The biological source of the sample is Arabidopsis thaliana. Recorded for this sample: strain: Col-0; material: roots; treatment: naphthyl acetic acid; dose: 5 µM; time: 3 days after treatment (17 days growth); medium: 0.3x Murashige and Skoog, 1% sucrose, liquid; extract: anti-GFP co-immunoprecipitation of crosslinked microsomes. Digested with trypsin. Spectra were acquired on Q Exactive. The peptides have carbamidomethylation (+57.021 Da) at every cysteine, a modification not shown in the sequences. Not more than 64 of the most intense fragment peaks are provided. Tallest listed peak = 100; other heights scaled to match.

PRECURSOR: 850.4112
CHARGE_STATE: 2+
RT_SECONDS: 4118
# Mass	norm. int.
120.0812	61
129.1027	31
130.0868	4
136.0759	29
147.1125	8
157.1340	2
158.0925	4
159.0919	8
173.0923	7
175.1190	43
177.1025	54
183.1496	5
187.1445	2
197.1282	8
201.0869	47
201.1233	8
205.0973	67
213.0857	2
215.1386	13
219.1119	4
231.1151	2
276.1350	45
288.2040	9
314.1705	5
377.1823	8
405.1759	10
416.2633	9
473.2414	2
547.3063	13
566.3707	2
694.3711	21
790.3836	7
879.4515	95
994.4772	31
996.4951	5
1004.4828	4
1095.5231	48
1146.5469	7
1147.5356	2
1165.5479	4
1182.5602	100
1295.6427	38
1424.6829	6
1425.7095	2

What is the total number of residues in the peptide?
15 residues long.

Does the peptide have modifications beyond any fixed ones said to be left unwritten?
Modifications to report: none.

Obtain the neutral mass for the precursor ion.
Applying (m/z − 1.00728) × 2 yields 1698.808 Da.

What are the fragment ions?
[(175.1190, "y1"), (288.2040, "y2"), (416.2633, "y3"), (547.3063, "y4"), (694.3711, "y5"), (879.4515, "y7"), (994.4772, "y8"), (1095.5231, "y9"), (1182.5602, "y10"), (1295.6427, "y11"), (1424.6829, "y12"), (205.0973, "b2"), (276.1350, "b3"), (405.1759, "b4"), (158.0925, "y1-NH3"), (177.1025, "a2"), (377.1823, "a4"), (173.0923, "internal-AE-CO"), (201.0869, "internal-AE"), (201.1233, "internal-LS"), (219.1119, "internal-FA"), (314.1705, "internal-AEL"), (120.0812, "immonium F")]

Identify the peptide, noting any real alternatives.
GFAELSTDGQFMQLR
Match confidence: high, 99%

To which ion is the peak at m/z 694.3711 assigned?
m/z 694.3711 corresponds to y5, i.e. the last 5 residues (FMQLR), charge 1+.

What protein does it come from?
Pleckstrin homology (PH) domain-containing protein (DL4605C, F4JNE2), residues 3688 to 3702; number of other genes with the same peptide: 4.

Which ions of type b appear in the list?
b2, b3 and b4.

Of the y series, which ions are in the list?
y1, y2, y3, y4, y5, y7, y8, y9, y10, y11 and y12.